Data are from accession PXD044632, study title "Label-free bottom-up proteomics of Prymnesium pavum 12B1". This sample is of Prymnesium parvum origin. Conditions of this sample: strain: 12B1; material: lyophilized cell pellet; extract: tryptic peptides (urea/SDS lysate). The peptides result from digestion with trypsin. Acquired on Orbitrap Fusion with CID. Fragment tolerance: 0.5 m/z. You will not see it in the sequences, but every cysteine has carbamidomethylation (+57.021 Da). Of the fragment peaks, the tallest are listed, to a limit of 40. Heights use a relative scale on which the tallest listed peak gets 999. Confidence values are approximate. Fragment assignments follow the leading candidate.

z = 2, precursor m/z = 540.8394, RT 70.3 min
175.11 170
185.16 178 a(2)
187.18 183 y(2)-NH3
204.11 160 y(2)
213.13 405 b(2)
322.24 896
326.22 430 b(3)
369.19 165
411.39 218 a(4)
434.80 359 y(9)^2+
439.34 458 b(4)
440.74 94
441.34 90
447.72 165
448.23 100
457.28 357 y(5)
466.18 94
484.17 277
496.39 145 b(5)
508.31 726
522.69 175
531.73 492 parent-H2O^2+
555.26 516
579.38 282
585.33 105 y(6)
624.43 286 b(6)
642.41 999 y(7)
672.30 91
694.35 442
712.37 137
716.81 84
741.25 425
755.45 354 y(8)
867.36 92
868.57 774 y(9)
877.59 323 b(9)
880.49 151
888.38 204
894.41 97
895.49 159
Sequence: LVLLGQPGVGK [99%]
Chemical formula: C50H89N13O13
Calculated mass: 1079.6703 Da
Mass error: -5.6 ppm
Matched intensity: 52%
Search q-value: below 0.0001
Protein match: Uncharacterized protein (AB1Y20_003767, A0AB34J5U9)
Position in protein: 8-18
Protein's organism: Prymnesium parvum
Neutral mass: 1079.664 Da
Stretches of unproven order: L1-V2, P7-V9, G10-K11